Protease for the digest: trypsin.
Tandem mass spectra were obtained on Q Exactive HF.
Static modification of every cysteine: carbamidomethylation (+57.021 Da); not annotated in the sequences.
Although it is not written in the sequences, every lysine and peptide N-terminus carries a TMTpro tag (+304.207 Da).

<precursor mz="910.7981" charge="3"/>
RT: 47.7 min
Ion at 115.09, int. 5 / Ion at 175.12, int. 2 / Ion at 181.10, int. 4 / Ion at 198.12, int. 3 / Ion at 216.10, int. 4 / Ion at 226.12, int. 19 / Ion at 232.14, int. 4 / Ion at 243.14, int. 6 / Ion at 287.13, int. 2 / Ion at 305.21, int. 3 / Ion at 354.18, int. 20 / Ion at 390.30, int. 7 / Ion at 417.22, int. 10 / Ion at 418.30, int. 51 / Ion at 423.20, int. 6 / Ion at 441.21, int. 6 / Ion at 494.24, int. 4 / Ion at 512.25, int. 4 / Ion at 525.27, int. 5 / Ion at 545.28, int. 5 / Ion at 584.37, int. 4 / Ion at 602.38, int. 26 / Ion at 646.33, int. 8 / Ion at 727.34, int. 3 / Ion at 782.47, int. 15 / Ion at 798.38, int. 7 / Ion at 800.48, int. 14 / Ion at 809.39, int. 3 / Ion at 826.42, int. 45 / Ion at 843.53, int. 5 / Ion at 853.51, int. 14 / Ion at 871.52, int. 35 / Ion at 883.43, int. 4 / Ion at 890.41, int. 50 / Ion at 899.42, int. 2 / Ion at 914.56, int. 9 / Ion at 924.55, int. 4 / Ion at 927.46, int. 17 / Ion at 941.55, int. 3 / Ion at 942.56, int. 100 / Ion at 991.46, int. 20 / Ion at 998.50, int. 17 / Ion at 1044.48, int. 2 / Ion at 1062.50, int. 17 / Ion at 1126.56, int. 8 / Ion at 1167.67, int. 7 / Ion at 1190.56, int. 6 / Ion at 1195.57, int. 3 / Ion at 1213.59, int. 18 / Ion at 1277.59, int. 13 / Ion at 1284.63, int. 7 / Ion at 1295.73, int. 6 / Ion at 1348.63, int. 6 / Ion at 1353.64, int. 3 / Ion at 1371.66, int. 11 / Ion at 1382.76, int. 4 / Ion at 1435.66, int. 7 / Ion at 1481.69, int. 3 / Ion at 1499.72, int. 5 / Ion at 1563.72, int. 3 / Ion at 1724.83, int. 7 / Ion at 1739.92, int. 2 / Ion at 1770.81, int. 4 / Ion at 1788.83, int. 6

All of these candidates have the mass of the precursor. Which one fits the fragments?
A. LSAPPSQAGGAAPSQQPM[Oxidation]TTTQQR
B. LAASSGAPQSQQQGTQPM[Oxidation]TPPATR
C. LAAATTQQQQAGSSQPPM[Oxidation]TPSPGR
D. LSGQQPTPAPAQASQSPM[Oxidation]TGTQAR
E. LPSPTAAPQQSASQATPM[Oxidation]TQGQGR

Option E, LPSPTAAPQQSASQATPM[Oxidation]TQGQGR. Count of matched b and y ions: 4 for A, 2 for B, 3 for C, 3 for D and 23 for E.

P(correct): 99%
Marked peaks:
175.12 y1
198.12 internal PQ-CO
216.10 internal QS
226.12 internal PQ
232.14 y2
287.13 internal QSA
305.21 intact tag
354.18 internal PQQ
390.30 a1
417.22 y4
418.30 b1
441.21 internal PQQS
512.25 internal PQQSA
525.27 internal PSPTAA
545.28 y5
584.37 b3-H2O
602.38 b3
646.33 y6
782.47 b5-H2O
800.48 b5
826.42 y8-CH4SO
843.53 a6
853.51 b6-H2O
871.52 b6
890.41 y8
914.56 a7
924.55 b7-H2O
927.46 y9-CH4SO
942.56 b7
991.46 y9
998.50 y10-CH4SO
1044.48 y10-H2O
1062.50 y10
1126.56 y11-CH4SO
1167.67 b9
1190.56 y11
1213.59 y12-CH4SO
1277.59 y12
1284.63 y13-CH4SO
1295.73 b10
1348.63 y13
1371.66 y14-CH4SO
1382.76 b11
1435.66 y14
1499.72 y15-CH4SO
1563.72 y15
1724.83 y17-CH4SO
1739.92 b15
1770.81 y17-H2O
1788.83 y17